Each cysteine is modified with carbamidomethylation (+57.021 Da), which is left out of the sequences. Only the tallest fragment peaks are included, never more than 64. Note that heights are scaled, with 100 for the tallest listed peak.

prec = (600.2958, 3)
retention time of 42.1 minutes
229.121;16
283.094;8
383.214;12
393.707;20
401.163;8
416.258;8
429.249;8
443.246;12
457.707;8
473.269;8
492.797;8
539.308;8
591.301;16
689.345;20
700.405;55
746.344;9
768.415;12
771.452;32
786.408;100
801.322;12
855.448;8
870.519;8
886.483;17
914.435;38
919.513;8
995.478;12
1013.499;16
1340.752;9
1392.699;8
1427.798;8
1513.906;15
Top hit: MGQGSPGDALVPSGEQLR (0.90)
Molecular formula: C74H123N23O27S; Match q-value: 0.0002; Measured neutral mass: 1797.866 Da
Fragment annotation:
229.121;16 = unknown
283.094;8 = unknown
383.214;12 = unknown
393.707;20 = y7²⁺
401.163;8 = unknown
416.258;8 = y3
429.249;8 = unknown
443.246;12 = y8²⁺
457.707;8 = unknown
473.269;8 = unknown
492.797;8 = unknown
539.308;8 = unknown
591.301;16 = unknown
689.345;20 = y6
700.405;55 = unknown
746.344;9 = unknown
768.415;12 = y7-H2O
771.452;32 = unknown
786.408;100 = y7
801.322;12 = b9
855.448;8 = unknown
870.519;8 = unknown
886.483;17 = unknown
914.435;38 = unknown
919.513;8 = unknown
995.478;12 = b11-H2O
1013.499;16 = unknown
1340.752;9 = unknown
1392.699;8 = unknown
1427.798;8 = unknown
1513.906;15 = unknown

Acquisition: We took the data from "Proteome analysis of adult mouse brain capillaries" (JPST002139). The sample is from Mus musculus. The study sets up a method to isolate brain capillaries from a single mouse brain for proteomic analysis of the blood-brain barrier. This deposit holds the adult mouse data: brain capillary fractions and whole brain lysates, later compared with neonatal capillary fractions. Experimental condition: time: adult. Enzymatic digestion was performed using trypsin. Instrument of acquisition: TripleTOF 5600.